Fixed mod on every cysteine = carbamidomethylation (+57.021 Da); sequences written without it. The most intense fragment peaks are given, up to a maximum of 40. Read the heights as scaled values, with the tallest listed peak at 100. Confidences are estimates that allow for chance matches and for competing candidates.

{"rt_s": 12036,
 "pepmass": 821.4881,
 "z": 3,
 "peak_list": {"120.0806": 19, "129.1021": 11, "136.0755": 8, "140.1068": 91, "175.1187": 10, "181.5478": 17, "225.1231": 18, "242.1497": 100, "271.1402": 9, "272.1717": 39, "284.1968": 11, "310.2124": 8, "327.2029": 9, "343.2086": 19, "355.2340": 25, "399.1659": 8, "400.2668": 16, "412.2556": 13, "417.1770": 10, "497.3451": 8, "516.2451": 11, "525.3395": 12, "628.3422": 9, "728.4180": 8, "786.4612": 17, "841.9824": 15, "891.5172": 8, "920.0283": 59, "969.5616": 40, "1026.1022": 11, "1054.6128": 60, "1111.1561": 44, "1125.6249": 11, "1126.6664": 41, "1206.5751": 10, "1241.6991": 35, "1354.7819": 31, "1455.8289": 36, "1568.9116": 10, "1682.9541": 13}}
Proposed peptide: GK(+56.03)LGLVGVNLTLDGVK(+56.03)SWLKPR, 90%
Mods: propionylation on K2 and propionylation on K16; Molecular formula: C114H192N30O30; Error: +0.2 ppm; Explained intensity: 75%; Backbone bonds with an ion: 16 of 21; Protein match: ATP-citrate synthase (ACLY, P53396); Protein positions: 67-88; Species: Homo sapiens; Residues the ladder does not order: G1-K2, G14-K16, S17-L19
Annotated peaks: 242.1497 (b2), 1054.6128 (y19²⁺), 920.0283 (y16²⁺), 1111.1561 (y20²⁺), 1126.6664 (y9), 969.5616 (y17²⁺), 272.1717 (y2), 1455.8289 (y12), 1241.6991 (y10), 1354.7819 (y11), 355.2340 (b3), 225.1231 (b2-NH3), 786.4612 (y6), 400.2668 (y3), 841.9824 (y14²⁺), 412.2556 (b4), 1682.9541 (y14), 525.3395 (b5), 1026.1022 (y18²⁺), 284.1968 (internal-VK(+56.03)), 1568.9116 (y13), 175.1187 (y1), 271.1402 (internal-GVN), 327.2029 (internal-VNL), 728.4180 (y12²⁺), 891.5172 (y15²⁺), 497.3451 (a5)

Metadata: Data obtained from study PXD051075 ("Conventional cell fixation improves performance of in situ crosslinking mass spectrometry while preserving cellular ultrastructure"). Species in the dataset: Escherichia coli and Homo sapiens. Sample details: strain: A549; material: cells; treatment: no fixation; dose: 1 mM labeling reagent; time: 30 min labeling; medium: Ham's F-12K with 10% FBS. Proteolysis: trypsin. Note that the data were acquired on Orbitrap Eclipse with HCD fragmentation.